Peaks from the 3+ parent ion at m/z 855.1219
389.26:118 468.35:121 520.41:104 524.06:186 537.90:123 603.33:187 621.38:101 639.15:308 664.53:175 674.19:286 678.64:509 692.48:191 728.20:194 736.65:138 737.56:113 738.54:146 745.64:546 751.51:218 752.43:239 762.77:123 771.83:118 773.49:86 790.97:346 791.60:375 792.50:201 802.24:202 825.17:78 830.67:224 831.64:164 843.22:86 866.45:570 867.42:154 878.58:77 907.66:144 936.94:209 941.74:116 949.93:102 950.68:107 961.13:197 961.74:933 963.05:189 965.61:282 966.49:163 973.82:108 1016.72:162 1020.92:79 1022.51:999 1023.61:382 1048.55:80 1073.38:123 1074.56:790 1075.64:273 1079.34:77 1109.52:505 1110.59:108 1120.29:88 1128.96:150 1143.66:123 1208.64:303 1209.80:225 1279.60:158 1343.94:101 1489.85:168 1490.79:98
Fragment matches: {"524.06": "y4", "639.15": "y5", "752.43": "y6", "866.45": "y7", "965.61": "y8", "1022.51": "y9", "1109.52": "y10", "1208.64": "y11", "1279.60": "y12", "1489.85": "y14", "745.64": "y14²⁺", "802.24": "y15²⁺", "936.94": "y18²⁺", "1079.34": "y21²⁺", "1128.96": "y22²⁺", "520.41": "b4", "621.38": "b5", "692.48": "b6", "791.60": "b7", "961.74": "b9", "1074.56": "b10", "678.64": "b13²⁺", "728.20": "b14²⁺", "771.83": "b15²⁺", "1020.92": "b20²⁺", "389.26": "b3-H2O", "603.33": "b5-H2O", "773.49": "b7-H2O", "790.97": "b16-H2O²⁺", "963.05": "b19²⁺ or y19-H2O²⁺", "1143.66": "b22²⁺ or a11", "792.50": "b7 isotope", "867.42": "y7 isotope", "966.49": "y8 isotope", "1023.61": "y9 isotope", "1075.64": "b10 isotope", "1110.59": "y10 isotope", "1209.80": "y11 isotope", "1490.79": "y14 isotope"}
Call: [Carbamidomethyl]-YSVLTAVGLLPIAVSGVNIDDMMK
How sure: 65%
Measured neutral mass: 2562.344 Da

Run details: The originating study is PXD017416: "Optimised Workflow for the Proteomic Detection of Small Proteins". Taxonomy: Bacillus subtilis subsp. subtilis str. 168. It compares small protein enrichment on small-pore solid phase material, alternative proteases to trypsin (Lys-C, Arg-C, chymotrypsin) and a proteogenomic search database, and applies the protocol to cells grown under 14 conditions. Sample conditions: strain: 168 trp+; material: cells; extract: trypsin digest; method: LTQ Orbitrap Elite, CID. Proteolysis was carried out with trypsin. The fragmentation method was CID. Expect fragment mass errors of up to 0.5 m/z.